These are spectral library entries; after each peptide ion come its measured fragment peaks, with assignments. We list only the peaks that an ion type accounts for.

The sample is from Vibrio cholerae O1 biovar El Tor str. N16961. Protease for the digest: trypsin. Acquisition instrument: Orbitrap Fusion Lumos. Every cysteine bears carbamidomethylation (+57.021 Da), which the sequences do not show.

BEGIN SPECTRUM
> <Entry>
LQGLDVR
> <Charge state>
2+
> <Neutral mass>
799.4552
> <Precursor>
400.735
# m/z, intensità, assegnazione
158.093, 45, y1-NH3+
175.119, 241, y1+
225.123, 114, b2-NH3+
242.150, 119, b2+
257.161, 46, y2-NH3+
274.187, 1000, y2+
286.141, 45, internal GLD
335.187, 100, y6-H2O++
372.188, 36, y3-NH3+
389.214, 95, y3+
559.320, 680, y5+
669.370, 31, y6-H2O+
670.353, 221, y6-NH3+
687.377, 169, y6+
END SPECTRUM
Assignment confidence: 99%

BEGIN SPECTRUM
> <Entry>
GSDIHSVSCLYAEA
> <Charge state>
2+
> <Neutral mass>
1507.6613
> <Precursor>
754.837
# m/z, intensità, assegnazione
102.055, 138, imm. E
110.071, 155, imm. H
136.076, 879, imm. Y
201.087, 1000, y2-H2O+
207.113, 306, internal YA-CO
219.098, 92, y2+
229.119, 95, internal DI
235.108, 293, internal YA
510.235, 140, b5+
597.258, 151, b6+
678.321, 162, b7-H2O+
696.332, 142, b7+
783.364, 96, b8+
925.379, 143, b9-H2O+
943.396, 251, b9+
1056.479, 541, b10+
1219.539, 201, b11+
1290.578, 139, b12+
END SPECTRUM
Assignment confidence: 99%